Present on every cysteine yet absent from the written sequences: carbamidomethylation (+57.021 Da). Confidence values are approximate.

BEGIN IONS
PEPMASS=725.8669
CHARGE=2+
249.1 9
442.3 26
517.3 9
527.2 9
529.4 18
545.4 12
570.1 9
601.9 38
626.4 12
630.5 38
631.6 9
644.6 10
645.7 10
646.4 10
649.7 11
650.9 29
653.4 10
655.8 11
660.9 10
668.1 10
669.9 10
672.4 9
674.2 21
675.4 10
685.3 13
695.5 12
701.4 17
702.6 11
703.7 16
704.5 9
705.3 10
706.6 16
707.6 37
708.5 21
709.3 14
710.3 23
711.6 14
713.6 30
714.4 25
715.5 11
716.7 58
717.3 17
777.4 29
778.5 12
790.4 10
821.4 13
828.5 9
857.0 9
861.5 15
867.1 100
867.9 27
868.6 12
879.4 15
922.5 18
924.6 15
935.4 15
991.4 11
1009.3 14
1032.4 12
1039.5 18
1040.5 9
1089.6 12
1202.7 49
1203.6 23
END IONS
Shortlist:
  TFYDFFTSPVVK (99%)
PTMs: none | Chemical formula: C72H99N13O19 | Precursor mass error: +0.8 ppm | Share of listed intensity explained: 38% | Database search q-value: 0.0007 | Source protein: Uncharacterized protein (KP509_36G009700, A0A8T2QB01) | Protein positions: 113-124 | Organism: Ceratopteris richardii | Observed mass: 1449.719 Da | Order not shown by the fragments: T1-F2, P9-K12
Matched peaks: 249.1 -> b2; 442.3 -> y4; 527.2 -> b4; 529.4 -> y5; 601.9 -> y10^2; 630.5 -> y6; 631.6 -> y6 isotope; 646.4 -> a5; 674.2 -> b5; 675.4 -> b5 isotope; 716.7 -> p-H2O^2; 777.4 -> y7; 778.5 -> y7 isotope; 821.4 -> b6; 922.5 -> b7; 924.6 -> y8; 991.4 -> b8-H2O; 1039.5 -> y9; 1040.5 -> y9 isotope; 1202.7 -> y10; 1203.6 -> y10 isotope

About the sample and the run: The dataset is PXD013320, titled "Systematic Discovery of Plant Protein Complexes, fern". The specimen is from Ceratopteris richardii. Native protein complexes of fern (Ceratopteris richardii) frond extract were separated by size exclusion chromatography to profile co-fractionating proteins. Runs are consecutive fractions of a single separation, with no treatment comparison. Recorded for this sample: run type: fraction series; material: frond extract; extract: native extract, size exclusion chromatography. Enzymatic digestion was performed using trypsin. Analysis was carried out on Orbitrap Fusion. Low-resolution MS/MS; allow 0.5 m/z on fragment masses.